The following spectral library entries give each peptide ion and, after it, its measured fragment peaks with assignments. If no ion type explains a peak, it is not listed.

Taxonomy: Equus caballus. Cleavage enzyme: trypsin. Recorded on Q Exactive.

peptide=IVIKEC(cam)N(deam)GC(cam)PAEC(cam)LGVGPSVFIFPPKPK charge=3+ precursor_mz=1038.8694
Mz:120.081 y:15 ann:immonium F
Mz:129.103 y:63 ann:y1-H2O
Mz:133.044 y:24 ann:immonium C(cam)
Mz:141.103 y:8 ann:int(PA-CO)
Mz:147.113 y:6 ann:y1
Mz:155.082 y:8 ann:int(GP)
Mz:157.098 y:5 ann:int(GV)
Mz:169.098 y:15 ann:int(PA)
Mz:185.165 y:41 ann:a2
Mz:195.113 y:7 ann:int(PP)
Mz:213.160 y:33 ann:b2
Mz:224.104 y:6 ann:int(GPS-H2O)
Mz:226.156 y:21 ann:y2-H2O
Mz:242.114 y:8 ann:int(GPS)
Mz:242.187 y:9 ann:int(IK)
Mz:244.166 y:23 ann:y2
Mz:246.128 y:7 ann:int(C(cam)L-CO)
Mz:266.150 y:6 ann:int(PSV-H2O)
Mz:274.122 y:6 ann:int(C(cam)L)
Mz:284.161 y:5 ann:int(PSV)
Mz:290.081 y:6 ann:int(EC(cam))
Mz:298.141 y:22 ann:int(PAE)
Mz:323.209 y:49 ann:int(PPK)
Mz:331.145 y:12 ann:int(C(cam)LG)
Mz:431.230 y:5 ann:int(PSVF)
Mz:458.172 y:10 ann:int(C(cam)PAE)
Mz:469.316 y:9 ann:y4
Mz:470.278 y:5 ann:int(FPPK)
Mz:566.368 y:100 ann:y5
Mz:583.383 y:5 ann:b5
Mz:713.436 y:22 ann:y6
Mz:743.412 y:5 ann:b6
Mz:826.521 y:8 ann:y7
Mz:858.440 y:5 ann:b7
Mz:973.591 y:15 ann:y8
Mz:1075.489 y:16 ann:b9
Mz:1256.748 y:16 ann:y11
Mz:1313.767 y:30 ann:y12
Mz:1372.621 y:6 ann:b12
Mz:1469.859 y:14 ann:y14
Est. probability: 99%

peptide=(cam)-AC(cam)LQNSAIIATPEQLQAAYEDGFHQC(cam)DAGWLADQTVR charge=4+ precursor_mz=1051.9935
Mz:101.072 y:64 ann:a1
Mz:110.072 y:27 ann:immonium H
Mz:120.081 y:16 ann:immonium F
Mz:133.043 y:13 ann:immonium C(cam)
Mz:136.076 y:16 ann:immonium Y
Mz:175.119 y:52 ann:y1
Mz:185.129 y:18 ann:int(AI)
Mz:199.108 y:34 ann:int(TP)
Mz:227.103 y:55 ann:int(PE)
Mz:242.150 y:26 ann:int(LQ)
Mz:261.102 y:16 ann:a2
Mz:273.119 y:8 ann:int(NSA)
Mz:289.097 y:74 ann:b2
Mz:355.162 y:100 ann:int(PEQ)
Mz:402.180 y:47 ann:b3
Mz:468.246 y:23 ann:int(PEQL)
Mz:503.295 y:78 ann:y4
Mz:530.240 y:31 ann:b4
Mz:596.305 y:16 ann:int(PEQLQ)
Mz:618.323 y:16 ann:y5
Mz:644.282 y:22 ann:b5
Mz:689.358 y:40 ann:y6
Mz:713.305 y:23 ann:b6-H2O
Mz:731.316 y:32 ann:b6
Mz:784.341 y:55 ann:b7-H2O
Mz:802.351 y:64 ann:b7
Mz:802.441 y:23 ann:y7
Mz:828.881 y:16 ann:y14++
Mz:915.436 y:67 ann:b8
Mz:930.924 y:17 ann:y16++
Mz:1028.518 y:12 ann:b9
Mz:1045.545 y:32 ann:y9
Mz:1116.583 y:46 ann:y10
Mz:1170.011 y:13 ann:y20++
Mz:1170.511 y:32 ann:y20++ isotope
Mz:1205.534 y:28 ann:y21++
Mz:1261.051 y:15 ann:y22-NH3++
Mz:1261.546 y:26 ann:y22-NH3++ isotope
Mz:1391.641 y:41 ann:y12
Mz:1503.173 y:22 ann:y26++
Mz:1519.700 y:38 ann:y13
Est. probability: 90%